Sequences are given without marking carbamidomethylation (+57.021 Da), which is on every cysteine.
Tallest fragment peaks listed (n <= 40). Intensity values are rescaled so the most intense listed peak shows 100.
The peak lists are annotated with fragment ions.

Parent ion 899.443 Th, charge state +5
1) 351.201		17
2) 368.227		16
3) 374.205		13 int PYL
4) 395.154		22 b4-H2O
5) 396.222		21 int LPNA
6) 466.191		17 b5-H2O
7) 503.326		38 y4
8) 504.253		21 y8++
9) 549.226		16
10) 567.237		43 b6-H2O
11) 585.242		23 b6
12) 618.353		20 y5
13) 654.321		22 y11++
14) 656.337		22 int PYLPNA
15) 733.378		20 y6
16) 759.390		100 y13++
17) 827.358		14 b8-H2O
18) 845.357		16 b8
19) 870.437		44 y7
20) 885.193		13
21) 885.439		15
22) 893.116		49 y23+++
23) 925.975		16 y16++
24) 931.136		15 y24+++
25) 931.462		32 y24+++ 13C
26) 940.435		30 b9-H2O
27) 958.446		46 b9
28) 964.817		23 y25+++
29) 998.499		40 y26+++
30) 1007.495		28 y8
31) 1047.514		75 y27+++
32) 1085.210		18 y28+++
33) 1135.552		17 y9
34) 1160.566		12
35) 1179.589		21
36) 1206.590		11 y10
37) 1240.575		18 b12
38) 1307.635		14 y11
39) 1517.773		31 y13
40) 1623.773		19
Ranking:
- EGPEATPYLPNAIFTTNPFVRPDDYGIPITAQHHDDKTVR: strong
Intensity explained: 88%
Backbone bonds with an ion: 19 of 39
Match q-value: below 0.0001
From protein: Putative Nitrite oxidoreductase, alpha subunit (NITMOv2_4538, A0A0K2GJY5)
Residues: 845-884
Species: Nitrospira moscoviensis

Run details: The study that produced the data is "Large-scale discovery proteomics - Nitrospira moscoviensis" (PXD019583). The sample under study is from Nitrospira moscoviensis. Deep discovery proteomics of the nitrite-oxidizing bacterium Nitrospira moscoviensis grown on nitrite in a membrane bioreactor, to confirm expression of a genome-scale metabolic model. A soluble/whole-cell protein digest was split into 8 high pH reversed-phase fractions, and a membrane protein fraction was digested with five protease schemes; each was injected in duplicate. Sample details: run type: fraction series; strain: M-1; genome: NZ_CP011801.1; material: cells; medium: NOB mineral salts medium with nitrite; setting: membrane bioreactor, steady state; extract: soluble protein fraction, high pH reversed-phase fractionated; fraction: high pH fraction 6. The protein sample was treated with trypsin for digestion. The mass spectrometer used for acquisition was Q Exactive.